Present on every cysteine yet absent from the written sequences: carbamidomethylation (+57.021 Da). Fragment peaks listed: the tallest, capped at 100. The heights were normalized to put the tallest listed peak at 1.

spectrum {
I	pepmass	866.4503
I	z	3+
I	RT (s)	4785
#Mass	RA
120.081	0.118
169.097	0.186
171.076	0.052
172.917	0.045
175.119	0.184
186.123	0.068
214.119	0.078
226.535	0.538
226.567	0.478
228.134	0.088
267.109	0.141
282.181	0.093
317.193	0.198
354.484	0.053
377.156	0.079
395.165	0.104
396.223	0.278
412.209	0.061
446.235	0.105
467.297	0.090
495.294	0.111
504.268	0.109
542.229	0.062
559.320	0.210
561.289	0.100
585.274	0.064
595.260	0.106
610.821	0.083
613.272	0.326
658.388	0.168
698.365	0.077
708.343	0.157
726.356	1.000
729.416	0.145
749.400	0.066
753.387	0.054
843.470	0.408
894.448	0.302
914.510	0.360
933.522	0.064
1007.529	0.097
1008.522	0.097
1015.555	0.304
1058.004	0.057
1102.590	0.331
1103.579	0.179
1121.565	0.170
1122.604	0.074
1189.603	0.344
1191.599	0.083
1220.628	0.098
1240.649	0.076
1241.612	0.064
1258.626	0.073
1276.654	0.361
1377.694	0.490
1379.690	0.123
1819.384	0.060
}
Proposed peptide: EHQFAIPAINVTSSSTANAVLEAAR
How sure: 99%
Intensity explained: 79%
Bond coverage: 22 of 24
From protein: Fructose-bisphosphate aldolase (FOMPIDRAFT_1050906, S8FLI7)
Position in protein: 26-50
Ion assignments:
ion	m/z
F immonium	120.081
internal PA	169.097
y1	175.119
internal NV-CO	186.123
internal NV	214.119
internal IN	228.134
b2	267.109
internal AIP	282.181
y3	317.193
b3-H2O	377.156
b3	395.165
internal PAIN	396.223
b7²⁺	412.209
y4	446.235
internal PAINV	495.294
b9²⁺	504.268
b4	542.229
y5	559.320
b10²⁺	561.289
a5	585.274
b5-H2O	595.260
b11²⁺	610.821
b5	613.272
y6	658.388
a6	698.365
b6-H2O	708.343
b6	726.356
y7	729.416
y8	843.470
b8	894.448
y9	914.510
b9	1007.529
y10	1015.555
y11	1102.590
b10-H2O	1103.579
b10	1121.565
y12	1189.603
b11	1220.628
y13-H2O	1258.626
y13	1276.654
y14	1377.694

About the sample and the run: The sample is from Fomitopsis pinicola. The digestion used trypsin. These spectra were measured on Orbitrap Exploris 480.